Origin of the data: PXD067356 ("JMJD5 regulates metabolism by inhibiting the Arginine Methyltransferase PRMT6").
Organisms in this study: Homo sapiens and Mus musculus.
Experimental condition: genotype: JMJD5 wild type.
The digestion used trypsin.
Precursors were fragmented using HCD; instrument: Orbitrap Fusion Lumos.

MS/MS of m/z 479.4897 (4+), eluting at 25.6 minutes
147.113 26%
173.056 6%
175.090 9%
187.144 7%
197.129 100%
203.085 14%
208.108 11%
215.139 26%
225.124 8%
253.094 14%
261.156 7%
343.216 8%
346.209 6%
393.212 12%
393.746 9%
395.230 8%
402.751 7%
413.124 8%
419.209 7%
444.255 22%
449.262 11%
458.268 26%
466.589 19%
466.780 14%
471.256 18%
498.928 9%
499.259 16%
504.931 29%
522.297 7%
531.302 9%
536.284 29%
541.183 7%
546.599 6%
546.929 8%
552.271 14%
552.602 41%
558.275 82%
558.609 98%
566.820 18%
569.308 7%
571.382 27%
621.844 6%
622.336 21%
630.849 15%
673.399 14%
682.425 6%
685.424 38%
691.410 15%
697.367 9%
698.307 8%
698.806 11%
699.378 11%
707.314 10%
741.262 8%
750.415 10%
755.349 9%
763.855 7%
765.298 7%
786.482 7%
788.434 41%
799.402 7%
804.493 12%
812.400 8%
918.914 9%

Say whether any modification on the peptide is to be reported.
Yes, the peptide has carbamidomethylation on C3.

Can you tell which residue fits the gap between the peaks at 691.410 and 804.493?
The two peaks differ by 113.083; this matches leucine or isoleucine (L/I), residue mass 113.084.

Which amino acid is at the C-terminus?
K (lysine).

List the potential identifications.
EIC(cam)DHQAEQLSRTSLK
Conf.: confident, 99%

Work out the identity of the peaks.
147.113: y_1, 215.139: a_2, 225.124: b_2-H2O, 346.209: y_6 2+, 393.746: y_7-H2O 2+, 402.751: y_7 2+, 413.124: int C(cam)DH, 458.268: y_8-NH3 2+, 466.589: y_12 3+, 466.780: y_8 2+, 504.931: y_13 3+, 522.297: y_9-H2O 2+, 531.302: y_9 2+, 541.183: int C(cam)DHQ, 558.275: y_14 3+, 558.609: y_14 3+ iso1, 566.820: y_10 2+, 621.844: y_11-H2O 2+, 622.336: y_11-NH3 2+, 630.849: y_11 2+, 673.399: y_6-H2O, 691.410: y_6, 699.378: y_12 2+, 765.298: b_6-H2O, 786.482: y_7-H2O, 804.493: y_7